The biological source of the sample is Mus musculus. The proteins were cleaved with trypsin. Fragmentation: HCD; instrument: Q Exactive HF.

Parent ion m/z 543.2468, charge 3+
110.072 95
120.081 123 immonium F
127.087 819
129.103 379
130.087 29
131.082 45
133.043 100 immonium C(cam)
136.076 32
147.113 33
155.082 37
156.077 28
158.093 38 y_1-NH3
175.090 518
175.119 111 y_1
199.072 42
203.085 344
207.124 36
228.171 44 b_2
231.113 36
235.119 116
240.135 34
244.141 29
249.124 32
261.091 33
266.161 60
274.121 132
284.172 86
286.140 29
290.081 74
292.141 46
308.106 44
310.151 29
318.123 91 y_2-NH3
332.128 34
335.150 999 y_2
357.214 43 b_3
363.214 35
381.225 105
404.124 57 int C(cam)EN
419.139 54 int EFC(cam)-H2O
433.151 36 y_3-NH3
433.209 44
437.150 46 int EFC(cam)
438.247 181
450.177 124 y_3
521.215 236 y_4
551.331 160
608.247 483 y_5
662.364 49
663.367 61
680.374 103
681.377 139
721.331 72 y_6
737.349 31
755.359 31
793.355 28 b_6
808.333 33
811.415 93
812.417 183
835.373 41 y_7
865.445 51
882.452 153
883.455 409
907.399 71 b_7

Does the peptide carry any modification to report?
Yes; carbamidomethylation on C5 and carbamidomethylation on C12.

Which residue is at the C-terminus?
Arginine, R.

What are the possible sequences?
VKEFC(cam)ENLSADC(cam)R
Confidence: almost certain, 99%

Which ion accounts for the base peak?
You are looking at y_2 at m/z 335.150, which corresponds to the last 2 residues (CR), charge 1+.

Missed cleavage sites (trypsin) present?
missed=1; after K2.

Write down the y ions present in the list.
y1, y2, y3, y4, y5, y6 and y7.